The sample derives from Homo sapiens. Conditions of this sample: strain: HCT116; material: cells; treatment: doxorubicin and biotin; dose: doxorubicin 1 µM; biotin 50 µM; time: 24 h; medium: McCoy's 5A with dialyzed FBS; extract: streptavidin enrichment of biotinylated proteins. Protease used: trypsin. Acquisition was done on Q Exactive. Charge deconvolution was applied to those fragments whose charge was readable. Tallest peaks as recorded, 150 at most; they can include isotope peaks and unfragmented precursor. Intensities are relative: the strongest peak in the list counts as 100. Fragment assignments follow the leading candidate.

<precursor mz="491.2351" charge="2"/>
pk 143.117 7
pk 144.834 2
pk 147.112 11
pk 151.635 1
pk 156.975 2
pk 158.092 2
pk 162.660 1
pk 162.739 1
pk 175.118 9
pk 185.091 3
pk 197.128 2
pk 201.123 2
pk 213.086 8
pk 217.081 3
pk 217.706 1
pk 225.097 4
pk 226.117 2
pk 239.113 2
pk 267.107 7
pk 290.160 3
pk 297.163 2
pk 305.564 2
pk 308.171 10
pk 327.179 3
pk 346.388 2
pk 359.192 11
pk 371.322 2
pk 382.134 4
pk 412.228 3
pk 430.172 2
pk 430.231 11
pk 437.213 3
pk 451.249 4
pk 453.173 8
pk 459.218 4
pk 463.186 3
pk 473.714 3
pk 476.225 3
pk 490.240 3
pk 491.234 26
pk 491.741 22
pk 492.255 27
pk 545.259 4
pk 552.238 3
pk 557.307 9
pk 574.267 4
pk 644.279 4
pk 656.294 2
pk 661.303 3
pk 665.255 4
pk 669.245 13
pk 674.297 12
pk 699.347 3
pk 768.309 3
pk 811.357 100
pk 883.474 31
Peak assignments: 147.112: y1 +K, 359.192: y3 +PD, 430.231: y4 +A, 545.259: y5 +D, 674.297: y6 +E, 811.357: y7 +H, 308.171: b3 +AVH, 437.213: b4 +E, 552.238: b5 +D, 290.160: b3-H2O, 143.117: a2, 491.234: precursor++, 185.091: int PD-CO, 213.086: int PD, 239.113: int HE-CO, 267.107: int HE, 382.134: int HED, 453.173: int HEDA
First choice: AVHEDAPDK
Estimated confidence: 99%
Modifications: none | Theoretical neutral mass: 980.4563 Da | Mass error: -0.7 ppm | Intensity explained: 55% | Cleavages seen: 6 of 8 | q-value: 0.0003 | Organism: Homo sapiens | Measured neutral mass: 980.456 Da